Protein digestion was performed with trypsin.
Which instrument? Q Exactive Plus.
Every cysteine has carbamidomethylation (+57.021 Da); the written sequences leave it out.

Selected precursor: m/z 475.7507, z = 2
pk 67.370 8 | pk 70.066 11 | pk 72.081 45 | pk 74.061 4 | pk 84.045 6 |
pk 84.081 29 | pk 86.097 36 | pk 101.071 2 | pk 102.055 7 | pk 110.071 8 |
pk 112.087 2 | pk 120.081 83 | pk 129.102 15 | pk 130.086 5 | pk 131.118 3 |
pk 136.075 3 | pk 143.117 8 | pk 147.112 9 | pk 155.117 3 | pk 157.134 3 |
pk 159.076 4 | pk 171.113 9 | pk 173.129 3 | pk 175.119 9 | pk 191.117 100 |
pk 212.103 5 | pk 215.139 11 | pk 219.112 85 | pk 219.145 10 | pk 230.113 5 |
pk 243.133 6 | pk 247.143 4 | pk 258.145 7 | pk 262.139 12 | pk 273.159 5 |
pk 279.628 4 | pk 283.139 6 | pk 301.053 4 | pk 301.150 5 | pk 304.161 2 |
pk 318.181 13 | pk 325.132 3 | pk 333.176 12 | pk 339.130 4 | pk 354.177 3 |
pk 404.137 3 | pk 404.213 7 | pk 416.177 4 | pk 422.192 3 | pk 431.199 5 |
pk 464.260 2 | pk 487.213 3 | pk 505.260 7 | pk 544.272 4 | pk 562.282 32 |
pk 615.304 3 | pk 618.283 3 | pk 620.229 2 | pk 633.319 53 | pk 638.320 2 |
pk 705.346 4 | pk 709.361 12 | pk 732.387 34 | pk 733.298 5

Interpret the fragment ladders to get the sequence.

Neutral mass 949.487 Da (precursor m/z 475.7507, 2+).

y fragments, read from the C-terminus, starting with one water and one proton (19.018):
y1 147.112: +128.094 = K
y2 262.139: +115.027 = D
y3 333.176: +71.037 = A
y4 404.213: +71.037 = A
y5 505.260: +101.047 = T
y6 562.282: +57.022 = G
y7 633.319: +71.037 = A
y8 732.387: +99.068 = V
Between the last y ion and the whole peptide (MH+): 218.11 = a gap consistent with A + F

b series | from N-terminus | start H+ (1.007):
b2 219.112: +218.105 = a gap consistent with A + F
b3 318.181: +99.069 = V

Together the steps give {218.105}VAGTAADK, with each open stretch written as its mass.

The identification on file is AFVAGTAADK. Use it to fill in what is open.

- AF: calculated 218.106, observed 218.105
Total: 949.487 Da calculated, 949.487 Da from the precursor.

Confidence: 99%
Fragment matches: Imm-V (72.081); Imm-T (74.061); Imm-K-NH3 (84.081); Imm-F (120.081); y1-H2O (129.102); y1-NH3 (130.086); internal VA-CO (143.117); y1 (147.112); internal GT (159.076); internal VA (171.113); a2 (191.117); internal AGT-H2O (212.103); b2 (219.112); internal AGT (230.113); internal FV (247.143); y2 (262.139); internal AGTA (301.150); b3 (318.181); y3 (333.176); y4 (404.213); y5 (505.260); y6-H2O (544.272); y6 (562.282); y7-H2O (615.304); y7 (633.319); y8 (732.387)